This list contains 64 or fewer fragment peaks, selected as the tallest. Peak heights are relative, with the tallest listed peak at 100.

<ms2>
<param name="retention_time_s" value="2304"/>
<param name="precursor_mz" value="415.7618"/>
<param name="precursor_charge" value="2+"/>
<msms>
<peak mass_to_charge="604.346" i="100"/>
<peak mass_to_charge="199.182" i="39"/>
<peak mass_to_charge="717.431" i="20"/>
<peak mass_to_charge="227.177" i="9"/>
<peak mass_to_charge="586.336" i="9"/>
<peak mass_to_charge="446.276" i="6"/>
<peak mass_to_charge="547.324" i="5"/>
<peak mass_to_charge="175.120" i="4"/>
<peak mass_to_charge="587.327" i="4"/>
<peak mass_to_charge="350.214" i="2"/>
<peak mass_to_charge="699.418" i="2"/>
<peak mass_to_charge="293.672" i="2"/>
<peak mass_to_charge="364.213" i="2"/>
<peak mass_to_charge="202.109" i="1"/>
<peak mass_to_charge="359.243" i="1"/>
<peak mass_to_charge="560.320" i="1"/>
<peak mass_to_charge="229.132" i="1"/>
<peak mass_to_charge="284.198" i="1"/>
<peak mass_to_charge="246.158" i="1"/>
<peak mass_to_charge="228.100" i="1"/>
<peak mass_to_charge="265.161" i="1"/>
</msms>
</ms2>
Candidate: LLGTSLAR
Chance of being right: 0.99
Could also be: nothing close
Formula: C36H67N11O11 | Precursor mass error: +8.3 ppm | Intensity explained: 96% | From protein: Argininosuccinate synthase (ASS1, P00966) | Protein positions: 88-95 | Species: Homo sapiens | Residues the ladder does not order: none
Labelled peaks:
175.120	y1 +R
246.158	y2 +A
359.243	y3 +L
446.276	y4 +S
547.324	y5 +T
604.346	y6 +G
717.431	y7 +L
227.177	b2 +LL
284.198	b3 +G
229.132	y2-17
265.161	y5-18^2
586.336	y6-18
293.672	y6-18^2
699.418	y7-18
350.214	y7-18^2
199.182	a2

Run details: The sample originates from Homo sapiens. The fragments were produced by HCD.